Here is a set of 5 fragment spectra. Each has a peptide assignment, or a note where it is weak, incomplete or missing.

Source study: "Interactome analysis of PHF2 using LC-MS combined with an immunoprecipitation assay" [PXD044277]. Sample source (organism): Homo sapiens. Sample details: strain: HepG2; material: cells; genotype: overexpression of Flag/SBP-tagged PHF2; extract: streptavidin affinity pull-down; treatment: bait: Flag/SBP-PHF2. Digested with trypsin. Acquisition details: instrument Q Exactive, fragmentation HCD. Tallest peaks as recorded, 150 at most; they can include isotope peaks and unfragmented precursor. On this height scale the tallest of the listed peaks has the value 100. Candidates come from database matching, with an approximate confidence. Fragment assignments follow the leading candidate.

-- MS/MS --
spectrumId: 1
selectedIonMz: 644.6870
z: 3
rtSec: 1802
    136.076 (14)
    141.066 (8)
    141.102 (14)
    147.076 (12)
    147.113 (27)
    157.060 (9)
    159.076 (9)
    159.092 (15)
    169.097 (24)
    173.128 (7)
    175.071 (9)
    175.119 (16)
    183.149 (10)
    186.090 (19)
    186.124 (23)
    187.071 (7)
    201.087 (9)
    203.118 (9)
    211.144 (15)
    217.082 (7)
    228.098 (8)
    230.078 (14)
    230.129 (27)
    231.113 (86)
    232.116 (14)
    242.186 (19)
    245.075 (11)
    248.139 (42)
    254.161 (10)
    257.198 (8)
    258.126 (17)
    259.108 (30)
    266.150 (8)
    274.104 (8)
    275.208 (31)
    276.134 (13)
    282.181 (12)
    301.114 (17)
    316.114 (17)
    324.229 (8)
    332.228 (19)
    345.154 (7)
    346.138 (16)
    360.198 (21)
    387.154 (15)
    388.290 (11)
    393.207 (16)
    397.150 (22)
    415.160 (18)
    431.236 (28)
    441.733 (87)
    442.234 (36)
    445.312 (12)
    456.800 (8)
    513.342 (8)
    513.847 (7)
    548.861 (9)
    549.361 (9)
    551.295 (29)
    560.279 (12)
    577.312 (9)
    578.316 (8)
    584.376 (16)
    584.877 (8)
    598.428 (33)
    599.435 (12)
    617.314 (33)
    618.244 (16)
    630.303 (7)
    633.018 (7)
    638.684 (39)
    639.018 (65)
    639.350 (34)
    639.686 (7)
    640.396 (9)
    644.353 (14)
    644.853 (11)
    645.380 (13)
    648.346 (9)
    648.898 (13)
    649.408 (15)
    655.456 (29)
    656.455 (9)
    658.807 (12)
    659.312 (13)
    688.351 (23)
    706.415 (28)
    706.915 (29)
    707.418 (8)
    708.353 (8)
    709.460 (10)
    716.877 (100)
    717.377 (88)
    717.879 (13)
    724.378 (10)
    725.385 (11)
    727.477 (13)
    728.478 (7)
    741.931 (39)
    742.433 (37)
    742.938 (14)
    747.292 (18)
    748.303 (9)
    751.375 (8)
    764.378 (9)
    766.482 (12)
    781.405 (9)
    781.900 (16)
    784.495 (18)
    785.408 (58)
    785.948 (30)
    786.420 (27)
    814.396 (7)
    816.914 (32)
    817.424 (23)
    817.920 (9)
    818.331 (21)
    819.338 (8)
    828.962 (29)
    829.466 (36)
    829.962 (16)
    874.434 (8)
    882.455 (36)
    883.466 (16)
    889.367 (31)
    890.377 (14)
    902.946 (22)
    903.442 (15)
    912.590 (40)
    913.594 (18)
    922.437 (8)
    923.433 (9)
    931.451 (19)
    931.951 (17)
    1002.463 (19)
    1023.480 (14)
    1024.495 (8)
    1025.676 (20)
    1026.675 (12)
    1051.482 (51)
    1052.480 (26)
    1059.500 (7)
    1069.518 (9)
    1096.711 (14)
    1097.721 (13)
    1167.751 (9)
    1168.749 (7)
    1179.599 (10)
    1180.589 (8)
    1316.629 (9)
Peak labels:
ion	m/z
y1 +K	147.113
y2 +K	275.208
y3 +I	388.290
y5 +PI	598.428
y6 +E	727.477
y7 +K[Carbamidomethyl]	912.590
y7++	456.800
y8 +L	1025.676
y8++	513.342
y9 +A	1096.711
y9++	548.861
y10 +A	1167.751
y10++	584.376
y11++ +E	648.898
y12++ +D	706.415
y13++ +A	741.931
y15++ +SS	828.962
b2 +QF	276.134
y2-H2O	257.198
y6-H2O	709.460
b2-H2O	258.126
b2-NH3	259.108
b3-H2O	345.154
b3-NH3	346.138
b6-H2O	618.244
b7-H2O	747.292
b8-H2O	818.331
b9-H2O	889.367
b10-H2O	1002.463
b12-H2O	1316.629
b12-H2O++	658.807
b14-NH3++	764.378
a2	248.139
precursor-H2O+++	638.684
precursor-NH3+++	639.018
internal SAD	274.104
internal ADE	316.114
internal PII	324.229
internal ADEA	387.154
y8++ M+1	513.847
y9++ M+1	549.361
y10++ M+1	584.877
y5 M+1	599.435
precursor-NH3+++ M+1	639.350
precursor-NH3+++ M+2	639.686
b12-H2O++ M+1	659.312
y12++ M+1	706.915
y12++ M+2	707.418
y6 M+1	728.478
y13++ M+1	742.433
y13++ M+2	742.938
b8-H2O M+1	819.338
y15++ M+1	829.466
y15++ M+2	829.962
b9-H2O M+1	890.377
y7 M+1	913.594
y8 M+1	1026.675
y9 M+1	1097.721
y10 M+1	1168.749
Best match: QFSSADEAALK[Carbamidomethyl]EPIIKK
ID confidence: 0.35
Competing matches: QFSSADEAALKE[Carbamidomethyl]PIIKK, 0.30; QFSSADEAALKEPIIK[Carbamidomethyl]K, 0.10
Neutral mass: 1931.039 Da

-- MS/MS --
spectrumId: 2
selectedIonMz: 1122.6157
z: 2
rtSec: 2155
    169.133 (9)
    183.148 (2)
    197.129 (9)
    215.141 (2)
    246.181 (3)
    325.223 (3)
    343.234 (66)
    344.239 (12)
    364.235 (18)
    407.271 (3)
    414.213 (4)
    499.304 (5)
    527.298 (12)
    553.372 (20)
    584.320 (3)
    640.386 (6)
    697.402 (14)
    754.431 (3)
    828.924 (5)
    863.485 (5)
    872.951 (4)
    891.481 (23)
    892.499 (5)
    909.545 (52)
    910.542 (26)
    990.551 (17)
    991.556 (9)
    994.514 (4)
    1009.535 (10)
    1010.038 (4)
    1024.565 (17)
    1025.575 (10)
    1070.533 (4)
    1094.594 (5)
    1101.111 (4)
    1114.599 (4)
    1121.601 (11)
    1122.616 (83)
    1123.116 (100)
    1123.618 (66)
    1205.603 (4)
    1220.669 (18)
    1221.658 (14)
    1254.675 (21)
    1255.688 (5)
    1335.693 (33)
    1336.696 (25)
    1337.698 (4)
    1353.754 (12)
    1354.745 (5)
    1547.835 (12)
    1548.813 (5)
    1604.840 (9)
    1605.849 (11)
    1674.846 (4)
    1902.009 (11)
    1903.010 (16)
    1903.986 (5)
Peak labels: none
Best match: none found
Neutral mass: 2243.217 Da

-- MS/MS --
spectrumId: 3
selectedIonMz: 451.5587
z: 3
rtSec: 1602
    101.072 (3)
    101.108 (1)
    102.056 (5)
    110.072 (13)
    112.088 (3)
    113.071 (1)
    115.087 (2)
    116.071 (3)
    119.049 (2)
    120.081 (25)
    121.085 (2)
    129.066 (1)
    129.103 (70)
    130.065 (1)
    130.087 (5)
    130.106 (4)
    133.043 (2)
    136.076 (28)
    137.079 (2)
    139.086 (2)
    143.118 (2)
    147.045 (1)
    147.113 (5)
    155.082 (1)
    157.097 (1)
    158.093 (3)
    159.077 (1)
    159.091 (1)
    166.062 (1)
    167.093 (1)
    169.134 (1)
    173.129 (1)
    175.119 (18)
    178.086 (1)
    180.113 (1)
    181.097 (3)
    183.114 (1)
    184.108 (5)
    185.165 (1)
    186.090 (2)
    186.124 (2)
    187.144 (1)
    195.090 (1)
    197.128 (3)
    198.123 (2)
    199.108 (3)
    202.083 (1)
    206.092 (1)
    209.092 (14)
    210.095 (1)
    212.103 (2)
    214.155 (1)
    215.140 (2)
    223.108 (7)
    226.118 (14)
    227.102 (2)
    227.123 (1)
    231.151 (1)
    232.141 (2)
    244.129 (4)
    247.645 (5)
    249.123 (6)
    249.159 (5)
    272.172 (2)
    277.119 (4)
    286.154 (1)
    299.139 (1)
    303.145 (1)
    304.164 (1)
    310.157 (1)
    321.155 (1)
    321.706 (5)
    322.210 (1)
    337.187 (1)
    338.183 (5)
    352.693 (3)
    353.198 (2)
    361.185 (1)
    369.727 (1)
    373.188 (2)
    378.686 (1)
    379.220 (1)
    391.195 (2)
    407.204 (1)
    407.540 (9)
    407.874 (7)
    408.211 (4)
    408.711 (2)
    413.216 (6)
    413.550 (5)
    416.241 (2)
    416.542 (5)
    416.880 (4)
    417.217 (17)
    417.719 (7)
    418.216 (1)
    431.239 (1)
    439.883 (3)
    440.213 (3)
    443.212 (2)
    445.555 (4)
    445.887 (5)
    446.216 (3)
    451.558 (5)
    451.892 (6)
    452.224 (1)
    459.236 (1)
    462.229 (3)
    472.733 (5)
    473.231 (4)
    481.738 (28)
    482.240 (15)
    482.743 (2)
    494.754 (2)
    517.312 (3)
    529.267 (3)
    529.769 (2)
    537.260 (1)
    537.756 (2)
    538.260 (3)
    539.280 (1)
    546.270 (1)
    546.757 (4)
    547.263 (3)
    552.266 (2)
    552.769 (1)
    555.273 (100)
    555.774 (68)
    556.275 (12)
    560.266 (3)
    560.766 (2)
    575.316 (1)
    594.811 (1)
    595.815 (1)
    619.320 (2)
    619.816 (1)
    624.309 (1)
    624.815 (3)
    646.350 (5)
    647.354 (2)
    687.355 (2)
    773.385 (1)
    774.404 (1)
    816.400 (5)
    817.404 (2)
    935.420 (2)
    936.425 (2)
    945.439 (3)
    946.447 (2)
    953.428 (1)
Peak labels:
ion	m/z
y1 +R	175.119
y2 +Y	338.183
y5++ +D[Dehydrated]RI	352.693
y6++ +E	417.217
y7++ +E	481.738
y8++ +F	555.273
y9++ +K	619.320
y9+++	413.216
b2 +DK	244.129
b3 +F	391.195
y1-NH3	158.093
y2-NH3	321.155
y5-NH3	687.355
y6-NH3	816.400
y7-NH3	945.439
y7-H2O++	472.733
y8-H2O++	546.270
y8-NH3++	546.757
b2-H2O	226.118
b2-NH3	227.102
b3-H2O	373.188
precursor-H2O+++	445.555
precursor-NH3+++	445.887
precursor+++	451.558
internal FE-CO	249.123
internal FE	277.119
K immonium	101.108
E immonium	102.056
R-NH3 immonium	112.088
F immonium	120.081
Y immonium	136.076
F immonium M+1	121.085
Y immonium M+1	137.079
b2-H2O M+1	227.123
y5++ M+1	353.198
y9+++ M+1	413.550
y6++ M+1	417.719
y6++ M+2	418.216
precursor+++ M+1	451.892
precursor+++ M+2	452.224
y7-H2O++ M+1	473.231
y7++ M+1	482.240
y7++ M+2	482.743
y8-NH3++ M+1	547.263
y8++ M+1	555.774
y8++ M+2	556.275
y9++ M+1	619.816
y6-NH3 M+1	817.404
y7-NH3 M+1	946.447
Best match: DKFEED[Dehydrated]RIYR
ID confidence: 0.85
Modified residues: dehydration on D6
Precursor mass error: +1.6 ppm
Neutral mass: 1351.654 Da

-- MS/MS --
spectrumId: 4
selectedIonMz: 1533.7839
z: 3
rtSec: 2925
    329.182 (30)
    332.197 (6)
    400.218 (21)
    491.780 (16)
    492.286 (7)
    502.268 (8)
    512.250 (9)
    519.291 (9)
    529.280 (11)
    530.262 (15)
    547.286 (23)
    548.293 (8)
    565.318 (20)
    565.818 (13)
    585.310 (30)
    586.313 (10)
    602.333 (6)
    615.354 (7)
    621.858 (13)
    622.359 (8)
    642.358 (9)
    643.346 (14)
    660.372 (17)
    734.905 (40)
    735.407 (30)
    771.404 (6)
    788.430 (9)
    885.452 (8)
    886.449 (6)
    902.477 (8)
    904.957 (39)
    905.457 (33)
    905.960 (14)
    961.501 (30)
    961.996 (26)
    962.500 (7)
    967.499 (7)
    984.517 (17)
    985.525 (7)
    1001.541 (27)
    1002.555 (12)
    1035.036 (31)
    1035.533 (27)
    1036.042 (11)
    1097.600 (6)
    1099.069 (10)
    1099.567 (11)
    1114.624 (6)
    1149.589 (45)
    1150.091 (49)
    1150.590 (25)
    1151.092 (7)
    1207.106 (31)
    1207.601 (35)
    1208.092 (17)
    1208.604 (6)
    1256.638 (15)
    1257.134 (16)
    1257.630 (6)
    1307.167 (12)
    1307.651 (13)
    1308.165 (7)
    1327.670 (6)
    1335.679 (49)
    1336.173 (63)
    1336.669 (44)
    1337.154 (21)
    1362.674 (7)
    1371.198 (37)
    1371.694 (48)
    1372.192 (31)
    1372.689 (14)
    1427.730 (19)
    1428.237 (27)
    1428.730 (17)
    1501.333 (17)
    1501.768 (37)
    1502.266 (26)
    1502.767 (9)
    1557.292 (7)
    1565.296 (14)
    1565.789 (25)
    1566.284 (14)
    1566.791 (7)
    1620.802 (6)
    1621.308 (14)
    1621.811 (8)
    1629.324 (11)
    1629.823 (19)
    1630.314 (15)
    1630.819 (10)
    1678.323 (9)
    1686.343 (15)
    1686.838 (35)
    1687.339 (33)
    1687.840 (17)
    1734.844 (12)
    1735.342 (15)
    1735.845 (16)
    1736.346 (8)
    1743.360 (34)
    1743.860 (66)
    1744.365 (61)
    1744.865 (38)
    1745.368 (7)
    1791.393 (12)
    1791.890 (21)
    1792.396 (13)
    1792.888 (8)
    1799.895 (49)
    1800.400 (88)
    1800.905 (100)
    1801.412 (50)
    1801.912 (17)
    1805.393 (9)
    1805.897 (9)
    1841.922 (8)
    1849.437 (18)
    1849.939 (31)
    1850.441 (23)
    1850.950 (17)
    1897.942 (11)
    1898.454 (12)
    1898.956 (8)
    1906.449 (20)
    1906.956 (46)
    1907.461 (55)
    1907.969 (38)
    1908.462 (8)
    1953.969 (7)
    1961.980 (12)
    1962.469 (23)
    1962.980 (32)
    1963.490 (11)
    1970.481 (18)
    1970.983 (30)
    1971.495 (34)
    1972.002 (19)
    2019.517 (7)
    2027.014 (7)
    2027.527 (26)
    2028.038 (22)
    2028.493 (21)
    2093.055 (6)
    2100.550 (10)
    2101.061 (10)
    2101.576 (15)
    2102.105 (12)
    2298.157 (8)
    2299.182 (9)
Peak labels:
ion	m/z
y5	585.310
y8++ +QLR	491.780
y9++ +F	565.318
y10++ +L	621.858
y12++ +PE	734.905
y15++ +D[Dehydrated]EN	904.957
y16++ +I	961.501
y17++ +F	1035.036
y18++ +Q	1099.069
y19 +T	2298.157
y19++	1149.589
y20++ +D	1207.106
y21++ +V	1256.638
y22++ +T	1307.167
y23++ +G	1335.679
y24++ +A	1371.198
y25++ +L	1427.730
y27++ +QF	1565.296
y28++ +Q	1629.324
y29++ +N	1686.343
y30++ +N	1743.360
y31++ +L	1799.895
y32++ +V	1849.437
y33++ +N	1906.449
y34++ +Q	1970.481
y35++ +L	2027.014
y36++ +F	2100.550
b3 +TNI	329.182
b4 +A	400.218
b5 +F	547.286
b6 +L	660.372
b7 +Q	788.430
b8 +N	902.477
b9 +V	1001.541
b10 +L	1114.624
y24-NH3++	1362.674
y28-NH3++	1620.802
y30-NH3++	1734.844
y31-NH3++	1791.393
y33-NH3++	1897.942
y34-NH3++	1961.980
b5-H2O	529.280
b5-NH3	530.262
b6-H2O	642.358
b6-NH3	643.346
b7-NH3	771.404
b8-NH3	885.452
b9-NH3	984.517
b10-NH3	1097.600
a5	519.291
internal IAF	332.197
y8++ M+1	492.286
b5 M+1	548.293
y9++ M+1	565.818
y5 M+1	586.313
y10++ M+1	622.359
y12++ M+1	735.407
b8-NH3 M+1	886.449
y15++ M+1	905.457
y15++ M+2	905.960
y16++ M+1	961.996
y16++ M+2	962.500
b9-NH3 M+1	985.525
y17++ M+1	1035.533
y17++ M+2	1036.042
y18++ M+1	1099.567
y19++ M+1	1150.091
y19++ M+2	1150.590
y19++ M+3	1151.092
y20++ M+1	1207.601
y21++ M+1	1257.134
y21++ M+2	1257.630
y23++ M+1	1336.173
y23++ M+2	1336.669
y24++ M+1	1371.694
y24++ M+2	1372.192
y24++ M+3	1372.689
y25++ M+1	1428.237
y25++ M+2	1428.730
y27++ M+1	1565.789
y27++ M+2	1566.284
y27++ M+3	1566.791
y28-NH3++ M+1	1621.308
y28-NH3++ M+2	1621.811
y28++ M+1	1629.823
y28++ M+2	1630.314
y28++ M+3	1630.819
y29++ M+1	1686.838
y29++ M+2	1687.339
y29++ M+3	1687.840
y30-NH3++ M+1	1735.342
y30-NH3++ M+2	1735.845
y30-NH3++ M+3	1736.346
y30++ M+1	1743.860
y30++ M+2	1744.365
y30++ M+3	1744.865
y31-NH3++ M+1	1791.890
y31-NH3++ M+2	1792.396
y31-NH3++ M+3	1792.888
y31++ M+1	1800.400
y31++ M+2	1800.905
y31++ M+3	1801.412
y32++ M+1	1849.939
y32++ M+2	1850.441
y32++ M+3	1850.950
y33-NH3++ M+1	1898.454
y33-NH3++ M+2	1898.956
y33++ M+1	1906.956
y33++ M+2	1907.461
y33++ M+3	1907.969
y34-NH3++ M+1	1962.469
y34-NH3++ M+2	1962.980
y34-NH3++ M+3	1963.490
y34++ M+1	1970.983
y34++ M+2	1971.495
y34++ M+3	1972.002
y35++ M+1	2027.527
y35++ M+2	2028.038
y36++ M+1	2101.061
y36++ M+2	2101.576
Best match: TNIAFLQNVLNNQQFLAGTVDTQFID[Dehydrated]ENPELFQLRPAQNR
ID confidence: 0.85
Modified residues: dehydration on D26
Precursor mass error: -0.2 ppm
Neutral mass: 4598.330 Da

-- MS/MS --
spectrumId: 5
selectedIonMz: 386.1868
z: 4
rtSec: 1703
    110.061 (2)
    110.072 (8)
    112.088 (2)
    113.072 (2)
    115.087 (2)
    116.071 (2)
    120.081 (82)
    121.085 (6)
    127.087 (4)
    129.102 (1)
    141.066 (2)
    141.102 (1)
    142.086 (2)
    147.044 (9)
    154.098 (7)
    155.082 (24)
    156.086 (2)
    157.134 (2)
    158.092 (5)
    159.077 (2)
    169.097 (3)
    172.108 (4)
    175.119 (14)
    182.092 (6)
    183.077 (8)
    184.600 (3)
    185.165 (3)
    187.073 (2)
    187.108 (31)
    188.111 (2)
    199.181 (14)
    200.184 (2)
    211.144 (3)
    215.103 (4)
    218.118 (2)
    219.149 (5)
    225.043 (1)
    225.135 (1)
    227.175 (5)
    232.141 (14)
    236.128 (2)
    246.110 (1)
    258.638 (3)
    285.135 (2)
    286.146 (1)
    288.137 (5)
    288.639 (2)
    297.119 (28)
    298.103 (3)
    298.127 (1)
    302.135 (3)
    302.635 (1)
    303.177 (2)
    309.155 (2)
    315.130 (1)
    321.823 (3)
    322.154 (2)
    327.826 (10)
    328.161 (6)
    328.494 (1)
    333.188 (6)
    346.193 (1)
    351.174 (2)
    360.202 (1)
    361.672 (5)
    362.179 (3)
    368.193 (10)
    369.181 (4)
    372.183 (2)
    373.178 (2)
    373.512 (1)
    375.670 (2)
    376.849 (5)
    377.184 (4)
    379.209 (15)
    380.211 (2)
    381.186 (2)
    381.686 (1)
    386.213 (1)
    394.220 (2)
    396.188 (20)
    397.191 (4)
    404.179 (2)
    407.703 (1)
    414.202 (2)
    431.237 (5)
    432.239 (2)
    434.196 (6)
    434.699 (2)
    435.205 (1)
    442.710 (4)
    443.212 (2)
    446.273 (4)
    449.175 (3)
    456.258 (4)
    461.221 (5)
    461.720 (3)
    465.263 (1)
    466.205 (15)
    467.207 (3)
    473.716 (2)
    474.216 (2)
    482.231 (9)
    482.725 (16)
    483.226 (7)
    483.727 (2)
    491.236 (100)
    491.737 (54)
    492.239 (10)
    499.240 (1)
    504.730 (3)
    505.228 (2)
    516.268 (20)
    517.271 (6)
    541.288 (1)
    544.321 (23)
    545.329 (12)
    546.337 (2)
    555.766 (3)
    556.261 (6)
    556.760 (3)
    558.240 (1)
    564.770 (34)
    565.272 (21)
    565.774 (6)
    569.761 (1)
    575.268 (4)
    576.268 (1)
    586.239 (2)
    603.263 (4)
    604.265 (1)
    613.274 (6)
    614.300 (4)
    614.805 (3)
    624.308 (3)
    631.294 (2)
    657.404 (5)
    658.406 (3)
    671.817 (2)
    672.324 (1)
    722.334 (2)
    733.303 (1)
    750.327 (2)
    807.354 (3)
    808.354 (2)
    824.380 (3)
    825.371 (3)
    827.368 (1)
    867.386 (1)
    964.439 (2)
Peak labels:
ion	m/z
y1 +R	175.119
y2 +G	232.141
y3 +F	379.209
y4 +H	516.268
y4++	258.638
y5 +D	631.294
y7++ +D[Dehydrated]R	442.710
y8++ +P	491.236
y8+++	327.826
y9++ +F	564.770
y9+++	376.849
y10++ +V	614.300
y11++ +D	671.817
b3 +QAD	315.130
b4 +V	414.202
y1-NH3	158.092
y3-NH3	362.179
y4-NH3	499.240
y7-NH3	867.386
y7-NH3++	434.196
y8-NH3	964.439
y8-H2O++	482.231
y8-NH3++	482.725
y9-H2O++	555.766
y9-NH3++	556.261
b2-H2O	182.092
b2-NH3	183.077
b3-H2O	297.119
b3-NH3	298.103
b4-H2O	396.188
b9-H2O++	504.730
a2	172.108
internal AD-CO	159.077
internal AD	187.073
internal DV-CO	187.108
internal DV	215.103
internal HF	285.135
internal PD[Dehydrated]RD	466.205
internal PD[Dehydrated]RDH	603.263
internal PD[Dehydrated]RDHF	750.327
H immonium	110.072
R-NH3 immonium	112.088
F immonium	120.081
F immonium M+1	121.085
internal DV-CO M+1	188.111
y8+++ M+1	328.161
y8+++ M+2	328.494
y9+++ M+1	377.184
y3 M+1	380.211
b4-H2O M+1	397.191
y7-NH3++ M+1	434.699
y7-NH3++ M+2	435.205
y7++ M+1	443.212
internal PD[Dehydrated]RD M+1	467.207
y8-NH3++ M+1	483.226
y8-NH3++ M+2	483.727
y8++ M+1	491.737
y8++ M+2	492.239
b9-H2O++ M+1	505.228
y4 M+1	517.271
y9-NH3++ M+1	556.760
y9++ M+1	565.272
y9++ M+2	565.774
internal PD[Dehydrated]RDH M+1	604.265
y10++ M+1	614.805
y11++ M+1	672.324
Best match: QADVFPD[Dehydrated]RDHFGR
ID confidence: 0.70
Competing matches: QADVFPDRD[Dehydrated]HFGR, 0.20
Neutral mass: 1540.718 Da